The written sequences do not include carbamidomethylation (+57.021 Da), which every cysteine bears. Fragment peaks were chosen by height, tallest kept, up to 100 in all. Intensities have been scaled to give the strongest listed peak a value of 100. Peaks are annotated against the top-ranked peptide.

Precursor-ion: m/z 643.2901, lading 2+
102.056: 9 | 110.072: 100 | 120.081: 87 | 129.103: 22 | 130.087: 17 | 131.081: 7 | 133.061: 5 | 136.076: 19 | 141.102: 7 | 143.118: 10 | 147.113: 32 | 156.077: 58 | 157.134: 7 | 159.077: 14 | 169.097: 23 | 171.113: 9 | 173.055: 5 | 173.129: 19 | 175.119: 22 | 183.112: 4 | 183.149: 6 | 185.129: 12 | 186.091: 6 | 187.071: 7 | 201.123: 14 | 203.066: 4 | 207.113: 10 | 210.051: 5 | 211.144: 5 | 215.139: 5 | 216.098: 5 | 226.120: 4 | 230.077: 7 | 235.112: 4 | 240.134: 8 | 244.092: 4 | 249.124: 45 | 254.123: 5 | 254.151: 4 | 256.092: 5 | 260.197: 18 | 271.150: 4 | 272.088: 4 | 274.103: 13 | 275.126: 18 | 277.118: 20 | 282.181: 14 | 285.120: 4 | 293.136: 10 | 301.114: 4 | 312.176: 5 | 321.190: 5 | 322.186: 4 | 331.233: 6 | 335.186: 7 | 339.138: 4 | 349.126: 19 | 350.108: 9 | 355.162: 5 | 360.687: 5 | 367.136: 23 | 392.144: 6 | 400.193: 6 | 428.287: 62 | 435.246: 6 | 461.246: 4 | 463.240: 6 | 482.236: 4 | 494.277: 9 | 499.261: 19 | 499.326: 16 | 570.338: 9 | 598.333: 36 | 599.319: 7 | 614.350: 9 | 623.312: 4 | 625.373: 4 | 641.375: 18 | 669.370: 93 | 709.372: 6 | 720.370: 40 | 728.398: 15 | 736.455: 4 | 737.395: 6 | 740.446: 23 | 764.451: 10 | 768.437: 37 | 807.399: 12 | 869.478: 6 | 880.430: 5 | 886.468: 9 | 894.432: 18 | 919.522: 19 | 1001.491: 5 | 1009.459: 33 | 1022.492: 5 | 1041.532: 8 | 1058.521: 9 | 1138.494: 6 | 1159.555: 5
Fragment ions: 175.119 y1 +R | 322.186 y2 +F | 494.277 y4 +TA | 623.312 y5 +E | 720.370 y6 +P | 360.687 y6^2 | 807.399 y7 +S | 894.432 y8 +S | 1009.459 y9 +D | 1138.494 y10 +E | 277.118 b2 +FE | 392.144 b3 +D | 249.124 a2 | 102.056 imm(E) | 120.081 imm(F)
Potential peptides: {"FEDSSPETAFR": 0.99}
Mods: none | Matched intensity: 22% | Backbone bonds with an ion: 9 of 10 | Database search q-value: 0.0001 | Protein match: Acyl-coenzyme A thioesterase 1-like (CELE_K05B2.4, Q9GYN3) | Location: 316-326 | Taxon: Caenorhabditis elegans | Measured neutral mass: 1284.566 Da
Likely co-fragmented peptide: NREVVAVTGDGTNDAPALK [z=3] - 147.113 y1 | 260.197 y2 | 271.150 b2 | 331.233 y3 | 400.193 b3 | 428.287 y4 | 499.261 b4 | 499.326 y5 | 598.333 b5 | 614.350 y6 | 669.370 b6 | 728.398 y7 | 768.437 b7 | 886.468 y9 | 1001.491 y10 | 1041.532 b10 | 1159.555 y12

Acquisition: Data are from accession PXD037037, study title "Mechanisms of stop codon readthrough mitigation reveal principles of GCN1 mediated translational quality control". Species listed for the study: Caenorhabditis elegans and Homo sapiens. Digested with trypsin. Mass spectrometer: Q Exactive HF. Fragmentation method: HCD.